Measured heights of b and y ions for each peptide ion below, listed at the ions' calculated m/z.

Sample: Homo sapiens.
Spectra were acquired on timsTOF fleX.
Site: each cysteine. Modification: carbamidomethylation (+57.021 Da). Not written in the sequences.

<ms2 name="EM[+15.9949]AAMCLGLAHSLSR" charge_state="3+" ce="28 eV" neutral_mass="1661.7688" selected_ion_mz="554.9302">
<mzs>1113.583 953.553 840.469 783.447 693.853 670.363 658.334 622.816 599.326 557.295 462.267 420.738 419.159 375.235 348.122 300.167</mzs>
<intensities>314 326 455 365 455 213 713 618 556 230 348 999 511 376 309 376</intensities>
<label>"y_10" "y_9" "y_8" "y_7" "y_13²⁺" "y_6" "y_12²⁺" "y_11²⁺" "y_5" "y_10²⁺" "y_4" "y_8²⁺" "b_4" "y_3" "b_3" "y_5²⁺"</label>
</ms2>

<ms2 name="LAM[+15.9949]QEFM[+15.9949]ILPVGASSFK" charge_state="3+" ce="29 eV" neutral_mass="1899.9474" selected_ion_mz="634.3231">
<mzs>1018.593 996.453 905.509 883.369 792.425 736.333 695.372 596.304 589.265 539.282 468.245 396.716</mzs>
<intensities>735 333 781 655 999 770 746 241 873 368 264 712</intensities>
<label>"y_10" "b_8" "y_9" "b_7" "y_8" "b_6" "y_7" "y_6" "b_5" "y_5" "y_4" "y_8²⁺"</label>
</ms2>

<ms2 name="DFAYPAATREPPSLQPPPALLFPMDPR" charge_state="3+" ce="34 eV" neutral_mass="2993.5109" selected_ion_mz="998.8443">
<mzs>1190.620 1117.086 1001.527 993.479 988.528 968.484 837.378</mzs>
<intensities>392 999 530 384 553 453 515</intensities>
<label>"b_22²⁺" "b_21²⁺" "y_18²⁺" "b_9" "y_8" "b_18²⁺" "b_8"</label>
</ms2>

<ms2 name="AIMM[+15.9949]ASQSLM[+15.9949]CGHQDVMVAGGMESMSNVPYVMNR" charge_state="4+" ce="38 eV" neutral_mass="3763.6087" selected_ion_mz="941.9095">
<mzs>1297.603 1234.514 1104.472 1096.484 1079.530 1047.451 1036.475 1011.932 992.498 962.398 896.878 878.455 847.344 836.368 779.387 682.334 649.305 534.241 519.271 420.202 390.197</mzs>
<intensities>435 602 819 858 679 653 128 538 960 781 948 474 230 730 999 551 807 819 551 525 487</intensities>
<label>"y_11" "b_23²⁺" "b_21²⁺" "b_10" "y_9" "b_19²⁺" "y_19²⁺" "b_18²⁺" "y_8" "b_17²⁺" "b_16²⁺" "y_7" "b_15²⁺" "y_15²⁺" "y_6" "y_5" "y_11²⁺" "b_5" "y_4" "y_3" "y_6²⁺"</label>
</ms2>

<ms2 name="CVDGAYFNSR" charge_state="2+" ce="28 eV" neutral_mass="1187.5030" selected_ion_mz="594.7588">
<mzs>1028.480 929.411 814.384 813.324 757.363 686.326 666.255 523.262 375.133</mzs>
<intensities>316 999 704 316 295 446 453 467 446</intensities>
<label>"y_9" "y_8" "y_7" "b_7" "y_6" "y_5" "b_6" "y_4" "b_3"</label>
</ms2>

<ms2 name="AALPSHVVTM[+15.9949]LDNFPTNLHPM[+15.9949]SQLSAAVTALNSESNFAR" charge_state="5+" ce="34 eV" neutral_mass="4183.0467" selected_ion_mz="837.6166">
<mzs>1438.707 1365.683 1324.154 1288.132 1267.612 1209.586 1108.538 1037.501 1023.529 933.471 924.417 912.951 876.494 810.374 805.406 775.446 756.879 723.342 690.349 683.345 676.378 654.831 626.324 605.297 594.299 577.309 568.810 507.267 462.712 393.224</mzs>
<intensities>254 52 127 52 375 254 473 647 289 219 999 722 294 300 399 64 421 450 133 589 300 439 485 358 468 115 456 167 595 110</intensities>
<label>"b_27²⁺" "b_13" "b_24²⁺" "y_24²⁺" "b_23²⁺" "y_11" "y_10" "y_9" "b_10" "y_18²⁺" "y_8" "b_17²⁺" "b_9" "y_7" "b_15²⁺" "b_8" "b_14²⁺" "y_6" "y_13²⁺" "b_13²⁺" "b_7" "y_12²⁺" "b_12²⁺" "y_11²⁺" "y_5" "b_6" "b_11²⁺" "y_4" "y_8²⁺" "y_3"</label>
</ms2>

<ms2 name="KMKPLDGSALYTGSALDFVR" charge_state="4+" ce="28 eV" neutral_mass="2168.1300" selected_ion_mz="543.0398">
<mzs>1041.576 864.457 857.455 807.436 786.389 725.374 720.404 713.401 681.858 649.367 602.823 536.283 521.292 421.256</mzs>
<intensities>100 839 529 360 220 739 529 799 470 999 310 869 869 370</intensities>
<label>"b_10" "y_8" "b_8" "y_7" "y_15²⁺" "b_14²⁺" "y_6" "b_6" "b_13²⁺" "y_5" "b_11²⁺" "y_4" "b_10²⁺" "y_3"</label>
</ms2>

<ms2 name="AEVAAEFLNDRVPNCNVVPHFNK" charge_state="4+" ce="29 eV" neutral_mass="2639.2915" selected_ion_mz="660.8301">
<mzs>1315.664 1247.600 1228.589 1100.042 1035.521 961.986 954.516 905.444 848.423 840.473 741.404 712.859 663.325 658.336 642.336 545.283 371.206 371.193 300.155</mzs>
<intensities>91 131 494 515 444 686 363 202 454 383 404 434 868 565 999 182 232 464 363</intensities>
<label>"b_12" "b_22²⁺" "y_10" "y_18²⁺" "y_17²⁺" "y_16²⁺" "y_8" "y_15²⁺" "y_14²⁺" "y_7" "y_6" "y_12²⁺" "y_11²⁺" "b_12²⁺" "y_5" "y_4" "y_6²⁺" "b_4" "b_3"</label>
</ms2>

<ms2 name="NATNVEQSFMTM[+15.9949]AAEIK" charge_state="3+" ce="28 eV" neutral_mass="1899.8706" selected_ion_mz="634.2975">
<mzs>1272.596 1144.538 1122.488 991.448 910.437 844.380 779.397 701.323 678.349 629.289 531.314 500.246 460.277 455.722 389.239 260.197</mzs>
<intensities>279 237 295 156 229 270 90 549 999 221 401 434 197 639 90 704</intensities>
<label>"y_11" "y_10" "b_10" "b_9" "y_8" "b_8" "y_7" "y_12²⁺" "y_6" "b_6" "y_5" "b_5" "y_4" "y_8²⁺" "y_3" "y_2"</label>
</ms2>